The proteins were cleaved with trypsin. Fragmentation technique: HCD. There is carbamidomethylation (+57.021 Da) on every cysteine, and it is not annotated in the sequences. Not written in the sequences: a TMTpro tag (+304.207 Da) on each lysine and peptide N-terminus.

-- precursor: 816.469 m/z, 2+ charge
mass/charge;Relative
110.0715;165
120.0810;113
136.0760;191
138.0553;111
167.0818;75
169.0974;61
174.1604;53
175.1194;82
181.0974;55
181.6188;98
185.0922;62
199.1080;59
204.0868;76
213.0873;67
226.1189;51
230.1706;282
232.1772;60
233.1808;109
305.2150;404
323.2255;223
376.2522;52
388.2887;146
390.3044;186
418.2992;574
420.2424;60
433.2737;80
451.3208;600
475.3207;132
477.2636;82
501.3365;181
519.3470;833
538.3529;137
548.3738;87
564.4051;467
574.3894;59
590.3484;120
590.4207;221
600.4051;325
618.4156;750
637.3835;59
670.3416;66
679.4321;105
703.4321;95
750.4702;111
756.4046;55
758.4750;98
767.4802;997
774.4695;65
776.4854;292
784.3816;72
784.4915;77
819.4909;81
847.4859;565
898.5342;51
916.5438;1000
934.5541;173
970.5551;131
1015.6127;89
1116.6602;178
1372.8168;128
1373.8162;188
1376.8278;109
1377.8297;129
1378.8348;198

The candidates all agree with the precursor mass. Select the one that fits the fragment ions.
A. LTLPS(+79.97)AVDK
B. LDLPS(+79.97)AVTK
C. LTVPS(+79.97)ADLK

The answer is C.

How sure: 0.99
Interpreted peaks:
| m/z | ion |
|---|---|
| 916.5438 | y6-H3PO4 |
| 767.4802 | p-H3PO4^2 |
| 519.3470 | b2 |
| 618.4156 | b3 |
| 451.3208 | y1 |
| 418.2992 | b1 |
| 564.4051 | y2 |
| 305.2150 | intact tag |
| 600.4051 | b3-H2O |
| 590.4207 | a3 |
| 390.3044 | a1 |
| 501.3365 | b2-H2O |
| 1116.6602 | y8-H3PO4 |
| 970.5551 | b7-H3PO4 |
| 750.4702 | y4 |
| 679.4321 | y3 |
| 1015.6127 | y7-H3PO4 |
| 819.4909 | y5-H3PO4 |
| 784.4915 | b5-H3PO4 |